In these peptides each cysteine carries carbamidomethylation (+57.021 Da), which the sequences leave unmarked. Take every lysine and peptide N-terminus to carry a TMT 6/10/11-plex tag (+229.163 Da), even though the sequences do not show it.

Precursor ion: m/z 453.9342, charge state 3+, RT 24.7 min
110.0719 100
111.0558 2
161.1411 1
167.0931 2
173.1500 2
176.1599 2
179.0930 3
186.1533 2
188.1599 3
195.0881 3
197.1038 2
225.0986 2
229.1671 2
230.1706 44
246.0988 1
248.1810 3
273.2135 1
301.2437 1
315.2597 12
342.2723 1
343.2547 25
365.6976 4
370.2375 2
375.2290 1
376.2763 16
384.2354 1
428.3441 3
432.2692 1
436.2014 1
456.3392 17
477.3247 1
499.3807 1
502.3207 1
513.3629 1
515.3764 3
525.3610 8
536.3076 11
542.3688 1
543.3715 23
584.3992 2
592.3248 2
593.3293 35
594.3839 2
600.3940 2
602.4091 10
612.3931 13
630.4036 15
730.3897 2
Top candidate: IISSHGCK
How sure: 0.99
Not ruled out: nothing close
Chemical formula: C53[13C]8H104N14[15N]2O16S | Mass error: +4.5 ppm | Share of listed intensity explained: 90% | Bonds covered: 7 of 7 | Protein: Sodium/potassium-transporting ATPase subunit alpha-2 (Atp1a2, Q6PIE5) | Observed mass: 1358.781 Da | Residues the ladder does not order: none
Peak assignments:
m/z 110.0719: H immonium
m/z 167.0931: internal HG-CO
m/z 195.0881: internal HG
m/z 197.1038: internal SH-CO
m/z 225.0986: internal SH
m/z 230.1706: tag ion
m/z 315.2597: a1
m/z 343.2547: b1
m/z 365.6976: y4++
m/z 375.2290: b5-H2O++
m/z 376.2763: y1
m/z 384.2354: b5++
m/z 428.3441: a2
m/z 456.3392: b2
m/z 515.3764: a3
m/z 525.3610: b3-H2O
m/z 536.3076: y2
m/z 543.3715: b3
m/z 593.3293: y3
m/z 602.4091: a4
m/z 612.3931: b4-H2O
m/z 630.4036: b4
m/z 730.3897: y4

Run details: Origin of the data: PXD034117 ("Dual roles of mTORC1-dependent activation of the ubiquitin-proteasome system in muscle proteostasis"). Source species: Mus musculus. Conditions of this sample: material: skeletal muscle. The sample was digested using trypsin. What were the spectra measured on? Q Exactive HF.